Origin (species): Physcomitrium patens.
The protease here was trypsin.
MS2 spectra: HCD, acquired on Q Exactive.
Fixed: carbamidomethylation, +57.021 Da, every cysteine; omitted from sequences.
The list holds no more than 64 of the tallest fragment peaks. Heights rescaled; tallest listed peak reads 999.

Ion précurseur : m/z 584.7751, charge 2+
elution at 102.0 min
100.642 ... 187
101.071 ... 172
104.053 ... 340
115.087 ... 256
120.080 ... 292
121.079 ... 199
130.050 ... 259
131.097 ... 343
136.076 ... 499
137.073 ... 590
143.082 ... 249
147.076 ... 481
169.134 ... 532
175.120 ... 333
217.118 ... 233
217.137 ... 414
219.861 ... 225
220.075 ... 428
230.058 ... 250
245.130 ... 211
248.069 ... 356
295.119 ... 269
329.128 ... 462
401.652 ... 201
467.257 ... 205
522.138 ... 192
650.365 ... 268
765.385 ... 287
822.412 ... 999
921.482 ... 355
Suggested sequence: CSVGDFSAAVR [99%]
Calculated mass: 1167.5343 Da
Precursor error: +1.2 ppm
Share of listed intensity explained: 40%
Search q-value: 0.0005
Taxon: Physcomitrium patens
Neutral mass: 1167.536 Da
Order taken from the database: C1-S2, F6-V10
Peak identities: 175.120 = y1 | 650.365 = y6 | 765.385 = y7 | 822.412 = y8 | 921.482 = y9 | 248.069 = b2 | 230.058 = b2-H2O | 329.128 = b3-H2O | 220.075 = a2 | 120.080 = immonium F